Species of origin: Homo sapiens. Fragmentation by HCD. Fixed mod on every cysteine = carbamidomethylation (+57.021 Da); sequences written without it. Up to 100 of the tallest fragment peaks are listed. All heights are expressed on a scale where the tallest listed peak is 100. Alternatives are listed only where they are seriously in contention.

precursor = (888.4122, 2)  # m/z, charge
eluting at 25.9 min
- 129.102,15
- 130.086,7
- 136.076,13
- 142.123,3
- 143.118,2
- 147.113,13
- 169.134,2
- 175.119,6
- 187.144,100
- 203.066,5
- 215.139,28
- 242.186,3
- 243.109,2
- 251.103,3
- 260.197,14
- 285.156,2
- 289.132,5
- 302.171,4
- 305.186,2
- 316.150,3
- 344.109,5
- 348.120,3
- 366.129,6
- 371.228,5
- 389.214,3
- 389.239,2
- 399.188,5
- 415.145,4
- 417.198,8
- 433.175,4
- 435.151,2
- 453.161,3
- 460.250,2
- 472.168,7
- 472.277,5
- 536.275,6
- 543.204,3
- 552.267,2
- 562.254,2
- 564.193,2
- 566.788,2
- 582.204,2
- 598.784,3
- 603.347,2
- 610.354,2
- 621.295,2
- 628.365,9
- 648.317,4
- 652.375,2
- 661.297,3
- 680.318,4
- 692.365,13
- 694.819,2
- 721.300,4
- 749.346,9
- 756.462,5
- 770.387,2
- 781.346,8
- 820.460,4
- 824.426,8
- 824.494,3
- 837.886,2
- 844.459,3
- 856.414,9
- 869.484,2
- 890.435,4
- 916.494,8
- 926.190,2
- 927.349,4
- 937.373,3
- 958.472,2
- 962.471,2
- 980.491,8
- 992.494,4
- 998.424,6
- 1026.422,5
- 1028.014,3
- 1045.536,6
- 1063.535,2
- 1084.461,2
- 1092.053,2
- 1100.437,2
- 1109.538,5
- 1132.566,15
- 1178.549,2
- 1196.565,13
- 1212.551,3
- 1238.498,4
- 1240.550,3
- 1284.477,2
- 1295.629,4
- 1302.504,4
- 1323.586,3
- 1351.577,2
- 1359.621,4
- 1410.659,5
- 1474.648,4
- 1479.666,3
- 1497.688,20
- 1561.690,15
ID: TISDYSECKGVM[+15.9949]EIK
Estimated probability: 99%
PTMs: oxidation on M12; Precursor mass error: -1.1 ppm; Protein match: Myeloid cell nuclear differentiation antigen (MNDA, P41218); Location: 267-281; Neutral mass: 1774.810 Da
Assigned peaks: 147.113 y1; 260.197 y2; 389.239 y3; 536.275 y4; 692.365 y6; 820.460 y7; 980.491 y8; 1109.538 y9; 1196.565 y10; 598.784 y10^2; 1359.621 y11; 680.318 y11^2; 1474.648 y12; 1561.690 y13; 781.346 y13^2; 837.886 y14^2; 215.139 b2; 302.171 b3; 417.198 b4; 1084.461 b9; 1240.550 b11; 129.102 y1-H2O; 130.086 y1-NH3; 242.186 y2-H2O; 371.228 y3-H2O; 472.277 y4-CH4SO; 628.365 y6-CH4SO; 756.462 y7-CH4SO; 916.494 y8-CH4SO; 962.471 y8-H2O; 1045.536 y9-CH4SO; 1132.566 y10-CH4SO; 1178.549 y10-H2O; 566.788 y10-CH4SO^2; 1295.629 y11-CH4SO; 648.317 y11-CH4SO^2; 1410.659 y12-CH4SO; 1497.688 y13-CH4SO; 749.346 y13-CH4SO^2; 399.188 b4-H2O; 562.254 b5-H2O; 1323.586 b12-CH4SO; 187.144 a2; 1212.551 a11; 856.414 parent-CH4SO^2; 203.066 internal-SD; 251.103 internal-YS; 289.132 internal-CK; 316.150 internal-ISD; 348.120 internal-SDY-H2O; 366.129 internal-SDY; 433.175 internal-GVM[+15.9949]E; 453.161 internal-SDYS; 136.076 imm(Y)